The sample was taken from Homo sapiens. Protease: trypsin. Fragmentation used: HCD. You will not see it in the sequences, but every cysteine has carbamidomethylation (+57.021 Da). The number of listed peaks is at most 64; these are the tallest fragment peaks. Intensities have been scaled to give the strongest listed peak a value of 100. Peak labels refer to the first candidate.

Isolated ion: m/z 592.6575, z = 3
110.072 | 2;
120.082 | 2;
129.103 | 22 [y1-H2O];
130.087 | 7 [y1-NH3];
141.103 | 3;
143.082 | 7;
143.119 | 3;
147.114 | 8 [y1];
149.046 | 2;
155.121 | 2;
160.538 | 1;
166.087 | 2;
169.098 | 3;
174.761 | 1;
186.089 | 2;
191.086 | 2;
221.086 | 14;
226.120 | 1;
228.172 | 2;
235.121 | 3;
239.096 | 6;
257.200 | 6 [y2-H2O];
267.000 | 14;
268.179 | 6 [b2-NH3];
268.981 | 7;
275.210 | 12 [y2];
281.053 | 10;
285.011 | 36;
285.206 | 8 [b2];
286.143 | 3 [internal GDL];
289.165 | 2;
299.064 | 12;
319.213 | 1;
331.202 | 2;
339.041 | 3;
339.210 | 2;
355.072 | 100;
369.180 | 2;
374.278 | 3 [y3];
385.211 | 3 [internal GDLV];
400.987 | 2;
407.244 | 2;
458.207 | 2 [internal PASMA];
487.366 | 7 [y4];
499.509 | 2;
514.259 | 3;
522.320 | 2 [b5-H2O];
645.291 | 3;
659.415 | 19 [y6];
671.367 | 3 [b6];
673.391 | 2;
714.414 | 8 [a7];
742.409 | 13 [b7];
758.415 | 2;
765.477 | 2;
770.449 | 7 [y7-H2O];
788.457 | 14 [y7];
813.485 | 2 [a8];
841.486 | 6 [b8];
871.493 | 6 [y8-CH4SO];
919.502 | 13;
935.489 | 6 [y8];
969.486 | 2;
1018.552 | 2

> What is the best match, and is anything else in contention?
KRPASMAVM[+15.9949]EGDLVKK
Reliability: confident, 98%
Other contenders: -

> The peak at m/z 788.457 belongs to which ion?
Identity of m/z 788.457: y7 - the last 7 residues (EGDLVKK), charge 1+.